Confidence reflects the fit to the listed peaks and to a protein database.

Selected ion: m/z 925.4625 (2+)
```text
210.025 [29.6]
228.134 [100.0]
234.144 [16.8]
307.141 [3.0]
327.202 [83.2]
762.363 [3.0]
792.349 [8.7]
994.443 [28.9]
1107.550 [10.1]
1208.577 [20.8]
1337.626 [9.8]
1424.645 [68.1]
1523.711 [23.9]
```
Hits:
  INVVSETITTHEYESK (prob. 0.70)
  INVVSETLTTHEYESK (prob. 0.30)
The sequence fits with Ile and with Leu.
Measured neutral mass: 1848.910 Da
Assignments for the leading candidate: b2 228.13, b3 327.20, y12 1424.65, y8 994.44, y13 1523.71, y10 1208.58, y2 234.14, y11 1337.63, y6 792.35, y13²⁺ 762.36

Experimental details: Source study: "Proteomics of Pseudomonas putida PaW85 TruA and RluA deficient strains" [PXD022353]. The analysed material came from Pseudomonas putida KT2440. The enzyme used for digestion was trypsin. MS used: LTQ Orbitrap XL.